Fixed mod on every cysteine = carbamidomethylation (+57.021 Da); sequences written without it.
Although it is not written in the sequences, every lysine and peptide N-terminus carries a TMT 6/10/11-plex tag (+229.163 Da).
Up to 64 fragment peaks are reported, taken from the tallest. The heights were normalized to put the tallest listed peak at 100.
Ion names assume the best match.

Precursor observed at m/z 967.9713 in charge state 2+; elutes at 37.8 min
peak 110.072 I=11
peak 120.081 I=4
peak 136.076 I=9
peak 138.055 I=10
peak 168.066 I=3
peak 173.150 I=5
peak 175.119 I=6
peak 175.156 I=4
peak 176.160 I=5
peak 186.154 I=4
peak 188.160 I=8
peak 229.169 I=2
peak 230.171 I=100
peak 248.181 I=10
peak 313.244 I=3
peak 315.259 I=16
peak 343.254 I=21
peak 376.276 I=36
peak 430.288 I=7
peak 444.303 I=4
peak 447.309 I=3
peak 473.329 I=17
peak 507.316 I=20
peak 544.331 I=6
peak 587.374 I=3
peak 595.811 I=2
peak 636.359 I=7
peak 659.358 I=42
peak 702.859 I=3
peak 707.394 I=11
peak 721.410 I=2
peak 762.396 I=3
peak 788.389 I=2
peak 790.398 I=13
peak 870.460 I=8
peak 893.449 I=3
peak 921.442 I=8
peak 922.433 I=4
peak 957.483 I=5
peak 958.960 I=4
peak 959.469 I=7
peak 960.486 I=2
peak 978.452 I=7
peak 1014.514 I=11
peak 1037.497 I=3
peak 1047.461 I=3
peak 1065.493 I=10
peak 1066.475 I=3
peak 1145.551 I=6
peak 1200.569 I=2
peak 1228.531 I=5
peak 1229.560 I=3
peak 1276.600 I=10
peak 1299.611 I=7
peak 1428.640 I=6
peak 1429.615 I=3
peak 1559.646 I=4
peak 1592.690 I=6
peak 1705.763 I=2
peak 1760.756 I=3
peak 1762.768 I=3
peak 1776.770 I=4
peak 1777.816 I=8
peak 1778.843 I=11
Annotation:
| m/z | ion |
|---|---|
| 136.076 | Y immonium |
| 230.171 | cleaved tag |
| 315.259 | a1 |
| 343.254 | b1 |
| 376.276 | y1 |
| 430.288 | b2 |
| 507.316 | y2 |
| 544.331 | b3 |
| 636.359 | y3 |
| 659.358 | b4 |
| 707.394 | y4 |
| 790.398 | b5 |
| 870.460 | y5 |
| 893.449 | a6 |
| 921.442 | b6 |
| 957.483 | y6 |
| 958.960 | p-H2O 2+ |
| 959.469 | p-NH3 2+ |
| 978.452 | b7 |
| 1014.514 | y7 |
| 1037.497 | a8 |
| 1065.493 | b8 |
| 1145.551 | y8 |
| 1276.600 | y9 |
| 1299.611 | b10 |
| 1428.640 | b11 |
| 1592.690 | y12 |
Best hit: LSNDMMGSYAEMK
Conf.: fairly high
Other possibilities: none close
Modified residues: only the fixed ones; Molecular formula: C76[13C]8H137N17[15N]2O26S3; Calculated mass: 1933.9353 Da; Precursor mass error: -3.8 ppm; Intensity explained: 69%; Bond coverage: 12 of 12; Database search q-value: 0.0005; Taxon: Homo sapiens; Neutral mass: 1933.928 Da; Order not shown by the fragments: none

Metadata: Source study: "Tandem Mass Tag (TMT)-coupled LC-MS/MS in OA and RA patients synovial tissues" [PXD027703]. Biological source: Homo sapiens. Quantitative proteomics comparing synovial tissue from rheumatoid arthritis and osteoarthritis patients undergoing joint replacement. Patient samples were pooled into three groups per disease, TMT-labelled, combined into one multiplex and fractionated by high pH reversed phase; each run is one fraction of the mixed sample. The sample: run type: fraction series; material: synovial tissue; mixed groups: rheumatoid arthritis pools and osteoarthritis pools; extract: high pH reversed-phase peptide fraction. Peptides were generated by digestion with trypsin. MS instrument: Q Exactive | fragmentation: HCD.